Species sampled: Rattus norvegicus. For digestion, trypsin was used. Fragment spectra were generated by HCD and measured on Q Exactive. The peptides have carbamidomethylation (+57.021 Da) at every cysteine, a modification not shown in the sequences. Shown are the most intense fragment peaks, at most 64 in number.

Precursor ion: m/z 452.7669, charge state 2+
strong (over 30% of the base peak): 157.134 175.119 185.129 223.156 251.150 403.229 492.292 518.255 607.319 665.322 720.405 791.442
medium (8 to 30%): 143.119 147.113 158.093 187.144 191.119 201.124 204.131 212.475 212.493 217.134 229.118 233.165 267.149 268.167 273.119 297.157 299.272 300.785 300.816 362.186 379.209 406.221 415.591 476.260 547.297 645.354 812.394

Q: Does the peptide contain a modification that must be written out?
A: None to report.

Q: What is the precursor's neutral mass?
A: The expression (m/z − 1.00728) × 2 evaluates to 903.519 Da.

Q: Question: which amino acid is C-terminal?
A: Arginine, written R.

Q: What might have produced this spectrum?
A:
- IAIDIGFR [very strong, 99%]

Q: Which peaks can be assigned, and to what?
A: {"a2": 157.134, "y1-NH3": 158.093, "y1": 175.119, "b2": 185.129, "internal ID-CO": 201.124, "internal ID": 229.118, "y3-NH3": 362.186, "y3": 379.209, "y4": 492.292, "y5": 607.319, "y6": 720.405, "y7": 791.442}
Probable second peptide in the scan: HIPGAAFFDIDR, 3+, precursor 453.57. Ions: b2 251.150, y3 403.229, b5 476.260, y4 518.255, b6 547.297, y5 665.322, y6 812.394